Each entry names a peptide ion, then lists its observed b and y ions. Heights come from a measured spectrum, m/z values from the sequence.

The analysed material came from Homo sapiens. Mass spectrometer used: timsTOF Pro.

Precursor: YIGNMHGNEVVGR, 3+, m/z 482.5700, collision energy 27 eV
277.1547 609 (b2); 331.2088 307 (y3)
334.1761 424 (b3); 430.2773 760 (y4)
434.2252 599 (y8++); 499.7455 370 (y9++)
556.7669 590 (y10++); 559.3198 366 (y5)
585.2776 634 (y11++); 636.2955 599 (b12++)
641.8197 492 (y12++); 673.3628 219 (y6)
730.3842 999 (y7); 773.3399 419 (b7)
867.4431 512 (y8); 998.4836 414 (y9)
1016.4254 244 (b9); 1169.5480 327 (y11)

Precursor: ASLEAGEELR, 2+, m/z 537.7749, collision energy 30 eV
401.2031 416 (b4); 417.2456 847 (y3)
603.3097 999 (y5); 674.3468 743 (y6)
803.3893 807 (y7); 916.4734 527 (y8)

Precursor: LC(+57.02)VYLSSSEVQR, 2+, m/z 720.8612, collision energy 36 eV
303.1775 999 (y2); 402.2459 422 (y3)
531.2885 529 (y4); 705.3526 535 (y6)
792.3846 333 (y7); 905.4687 280 (y8)
1068.5320 303 (y9); 1167.6005 613 (y10)

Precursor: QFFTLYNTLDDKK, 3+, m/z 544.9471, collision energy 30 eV
505.2617 486 (y4); 555.2955 578 (y9++)
605.8193 999 (y10++); 679.3535 660 (y11++)
719.3934 926 (y6); 800.3978 687 (b6)
833.4363 220 (y7); 996.4996 559 (y8)

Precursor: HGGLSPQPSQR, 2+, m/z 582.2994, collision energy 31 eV
252.1091 999 (b3); 365.1932 500 (b4)
452.2252 957 (b5); 677.3365 744 (b7)
712.3737 712 (y6); 799.4057 935 (y7)
912.4897 733 (y8); 969.5112 489 (y9)
1026.5327 617 (y10)

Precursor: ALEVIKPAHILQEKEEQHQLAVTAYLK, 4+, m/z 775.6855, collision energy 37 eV
314.1711 362 (b3); 383.2289 484 (y7++)
413.2395 598 (b4); 423.2602 467 (y3)
480.2873 999 (b9++); 494.2973 493 (y4)
526.3235 275 (b5); 536.8293 685 (b10++)
572.3297 144 (y10++); 595.3450 497 (y5)
636.3589 323 (y11++); 657.4006 340 (b12++)
694.4134 240 (y6); 700.8802 441 (y12++)
765.4016 436 (y13++); 765.4505 445 (y7)
785.9694 327 (b14++); 822.5084 410 (b8)
878.5346 327 (y8); 915.0120 297 (b16++)
957.9996 559 (y16++); 959.5673 205 (b9)
1006.5931 192 (y9); 1014.5416 838 (y17++)
1071.0837 297 (y18++); 1072.6514 266 (b10)
1111.6000 393 (b19++); 1143.6521 209 (y10)
1203.6606 563 (b21++); 1223.6581 218 (y21++)

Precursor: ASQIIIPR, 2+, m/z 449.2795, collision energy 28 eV
272.1717 257 (y2); 287.1350 530 (b3)
385.2558 328 (y3); 400.2191 421 (b4)
498.3398 999 (y4); 611.4239 700 (y5)
739.4825 161 (y6); 826.5145 222 (y7)

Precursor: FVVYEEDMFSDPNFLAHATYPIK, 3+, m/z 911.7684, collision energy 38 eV
247.1441 399 (b2); 346.2125 457 (b3)
357.2496 526 (y3); 509.2758 441 (b4)
520.3130 383 (y4); 621.3607 404 (y5)
638.3184 154 (b5); 686.3746 999 (y12++)
692.3978 521 (y6); 743.8881 521 (y13++)
787.4041 558 (y14++); 860.9383 489 (y15++)
882.3880 446 (b7); 900.4938 138 (y8)
926.4586 478 (y16++); 983.9720 313 (y17++)
1013.4285 276 (b8); 1013.5778 165 (y9)
1048.4933 670 (y18++); 1056.9722 271 (b18++)
1107.4961 69 (b19++); 1113.0146 664 (y19++)
1160.4968 298 (b9); 1194.5463 473 (y20++)
1244.0804 558 (y21++); 1274.6892 250 (y11)
1371.7419 531 (y12); 1486.7689 452 (y13)

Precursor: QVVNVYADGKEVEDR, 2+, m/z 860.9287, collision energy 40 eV
228.1343 999 (b2); 327.2027 889 (b3)
419.1885 338 (y3); 518.2569 669 (y4)
540.3140 771 (b5); 647.2995 535 (y5)
774.4145 724 (b7); 832.4159 448 (y7)
889.4414 440 (b8); 947.4429 645 (y8)
1018.4800 551 (y9); 1181.5433 669 (y10)
1280.6117 448 (y11); 1394.6547 275 (y12)
1592.7915 260 (y14)

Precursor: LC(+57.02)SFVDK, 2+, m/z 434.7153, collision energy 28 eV
262.1397 367 (y2); 361.1540 911 (b3)
508.2766 668 (y4); 595.3086 999 (y5)
755.3392 749 (y6)

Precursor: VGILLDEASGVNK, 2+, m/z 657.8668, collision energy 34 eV
261.1557 320 (y2); 270.1812 431 (b3)
360.2242 227 (y3); 383.2653 472 (b4)
417.2456 222 (y4); 504.2776 194 (y5)
575.3148 310 (y6); 611.3763 220 (b6)
704.3574 336 (y7); 811.4560 214 (b8)
819.3843 535 (y8); 898.4880 166 (b9)
932.4683 328 (y9); 1045.5524 999 (y10)
1215.6580 199 (y12)

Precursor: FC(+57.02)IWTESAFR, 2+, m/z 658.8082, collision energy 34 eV
308.1064 298 (b2); 322.1874 248 (y2)
393.2245 159 (y3); 421.1904 459 (b3)
480.2565 164 (y4); 607.2697 147 (b4)
609.2991 924 (y5); 710.3468 991 (y6)
896.4261 999 (y7); 1009.5101 548 (y8)
1169.5408 131 (y9)

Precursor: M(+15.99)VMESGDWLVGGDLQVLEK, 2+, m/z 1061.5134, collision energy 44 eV
389.2395 558 (y3); 488.3079 539 (y4)
507.1942 600 (b4); 594.2262 784 (b5)
616.3665 595 (y5); 651.2477 472 (b6)
729.4505 172 (y6); 766.2746 999 (b7)
901.4989 429 (y8); 952.3539 67 (b8)
958.5204 962 (y9); 1057.5887 760 (y10)
1065.4380 484 (b9); 1164.5063 858 (b10)
1170.6729 411 (y11); 1221.5278 490 (b11)
1356.7522 178 (y12); 1471.7792 405 (y13)
1506.6603 245 (b14); 1615.8326 490 (y15)